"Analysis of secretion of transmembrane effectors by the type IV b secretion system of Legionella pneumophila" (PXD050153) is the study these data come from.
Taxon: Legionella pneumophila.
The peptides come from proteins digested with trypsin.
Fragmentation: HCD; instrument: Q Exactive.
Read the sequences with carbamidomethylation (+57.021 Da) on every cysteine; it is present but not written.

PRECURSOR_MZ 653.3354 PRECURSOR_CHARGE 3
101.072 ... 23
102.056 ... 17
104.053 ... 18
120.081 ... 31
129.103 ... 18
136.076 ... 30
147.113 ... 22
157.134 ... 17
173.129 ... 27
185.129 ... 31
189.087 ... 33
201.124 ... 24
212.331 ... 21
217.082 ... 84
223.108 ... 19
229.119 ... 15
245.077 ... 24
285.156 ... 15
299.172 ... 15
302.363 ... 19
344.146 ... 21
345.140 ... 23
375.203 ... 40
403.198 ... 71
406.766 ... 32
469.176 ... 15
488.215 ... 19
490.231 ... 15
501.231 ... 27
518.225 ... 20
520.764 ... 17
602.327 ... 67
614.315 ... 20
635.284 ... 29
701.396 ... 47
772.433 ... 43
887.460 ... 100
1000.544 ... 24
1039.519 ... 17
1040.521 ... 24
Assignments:
imm(Q)	101.072
imm(E)	102.056
y1-18	129.103
y1	147.113
a2	189.087
b2	217.082
internal VNA	285.156
internal NAL	299.172
internal SEQ	345.140
b5	501.231
y5	602.327
b6	614.315
y6	701.396
y7	772.433
y8	887.460
y9	1000.544
Plausible peptides:
1. SEVNALSEQIN[Deamidated]AVNNNIK | 99%
PTMs: deamidation on N11
Formula: C81H136N24O32
Matched intensity: 49%
Bonds covered: 9 of 17
Measured neutral mass: 1956.984 Da